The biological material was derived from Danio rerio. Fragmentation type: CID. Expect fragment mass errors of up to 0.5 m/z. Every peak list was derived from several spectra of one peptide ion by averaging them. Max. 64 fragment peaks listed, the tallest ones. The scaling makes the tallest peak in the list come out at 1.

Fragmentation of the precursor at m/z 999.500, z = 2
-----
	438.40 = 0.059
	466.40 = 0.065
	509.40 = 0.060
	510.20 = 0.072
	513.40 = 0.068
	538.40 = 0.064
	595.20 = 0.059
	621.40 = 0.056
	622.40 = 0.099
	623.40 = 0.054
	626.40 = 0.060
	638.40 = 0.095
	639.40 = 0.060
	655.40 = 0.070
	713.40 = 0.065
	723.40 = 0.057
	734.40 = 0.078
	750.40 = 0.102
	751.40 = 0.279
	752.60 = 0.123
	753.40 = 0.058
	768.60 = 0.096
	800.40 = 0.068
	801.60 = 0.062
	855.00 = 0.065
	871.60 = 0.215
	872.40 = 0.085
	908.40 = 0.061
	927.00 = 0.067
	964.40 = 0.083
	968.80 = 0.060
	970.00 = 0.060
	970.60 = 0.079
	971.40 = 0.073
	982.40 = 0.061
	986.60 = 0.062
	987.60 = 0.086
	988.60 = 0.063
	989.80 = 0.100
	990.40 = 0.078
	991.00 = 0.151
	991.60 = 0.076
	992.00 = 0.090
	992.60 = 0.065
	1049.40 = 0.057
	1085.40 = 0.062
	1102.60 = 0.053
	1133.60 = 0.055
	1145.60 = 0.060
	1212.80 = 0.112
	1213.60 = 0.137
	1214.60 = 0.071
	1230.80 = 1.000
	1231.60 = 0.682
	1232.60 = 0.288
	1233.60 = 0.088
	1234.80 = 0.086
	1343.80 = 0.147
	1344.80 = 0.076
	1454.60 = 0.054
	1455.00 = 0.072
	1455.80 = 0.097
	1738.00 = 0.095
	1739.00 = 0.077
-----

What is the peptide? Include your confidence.
IANVEQIPFDASSLHDNK (very high)

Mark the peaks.
y4 513.40; y5 +L 626.40; y6 +S 713.40; y7 +S 800.40; y8 +A 871.60; y9 +D 986.60; y10 +F 1133.60; y11 +P 1230.80; y12 +I 1343.80; b6 655.40; b7 +I 768.60; b16 1738.00; y11-H2O 1212.80; y11-NH3 1213.60; b5-H2O 509.40; b6-NH3 638.40; b7-NH3 751.40; b7-NH3 13C 752.60; y8 13C 872.40; y11-NH3 13C 1214.60; b16 13C 1739.00

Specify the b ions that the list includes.
b6, b7 and b16.

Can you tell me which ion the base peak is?
m/z 1230.80 is labelled y11, which refers to the last 11 residues (PFDASSLHDNK), charge 1+.

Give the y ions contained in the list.
y4, y5, y6, y7, y8, y9, y10, y11 and y12.

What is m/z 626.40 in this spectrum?
The ion y5 gives the peak at m/z 626.40; it corresponds to the last 5 residues (LHDNK), charge 1+.